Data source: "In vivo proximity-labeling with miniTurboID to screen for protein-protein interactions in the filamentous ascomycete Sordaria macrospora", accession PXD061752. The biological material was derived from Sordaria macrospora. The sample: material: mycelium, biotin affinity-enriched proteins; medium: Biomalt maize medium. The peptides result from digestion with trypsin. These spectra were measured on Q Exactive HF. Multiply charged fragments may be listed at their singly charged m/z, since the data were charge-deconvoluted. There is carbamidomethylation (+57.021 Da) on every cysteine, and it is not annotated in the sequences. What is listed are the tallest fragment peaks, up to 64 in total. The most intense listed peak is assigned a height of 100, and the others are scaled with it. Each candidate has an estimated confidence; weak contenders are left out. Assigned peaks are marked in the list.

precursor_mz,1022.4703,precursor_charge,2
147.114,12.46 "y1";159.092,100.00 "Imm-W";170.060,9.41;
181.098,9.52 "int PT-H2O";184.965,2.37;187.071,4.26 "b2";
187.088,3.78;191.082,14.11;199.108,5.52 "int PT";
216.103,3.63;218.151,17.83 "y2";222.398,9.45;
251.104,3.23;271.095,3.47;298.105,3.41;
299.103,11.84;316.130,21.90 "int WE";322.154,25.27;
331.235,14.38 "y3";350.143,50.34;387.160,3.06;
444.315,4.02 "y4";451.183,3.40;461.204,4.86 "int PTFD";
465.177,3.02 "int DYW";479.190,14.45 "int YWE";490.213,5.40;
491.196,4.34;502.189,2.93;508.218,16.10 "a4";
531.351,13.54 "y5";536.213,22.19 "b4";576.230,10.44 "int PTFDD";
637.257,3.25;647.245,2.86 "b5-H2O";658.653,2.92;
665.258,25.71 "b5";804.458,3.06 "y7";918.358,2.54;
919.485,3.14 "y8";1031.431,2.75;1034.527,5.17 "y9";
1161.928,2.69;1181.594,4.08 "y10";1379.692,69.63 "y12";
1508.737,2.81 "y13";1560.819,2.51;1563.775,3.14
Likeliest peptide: ADYWEPTFDDCISLLAK
Probability: 99%
PTMs: only the fixed ones
Formula: C93H134N20O30S
Calculated mass: 2042.9295 Da
Precursor mass error: -1.7 ppm
Intensity explained: 69%
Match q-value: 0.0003
Precursor neutral mass: 2042.926 Da
Order not fixed by the main ion series: A1-D2, Y3-W4, P6-T7, C11-I12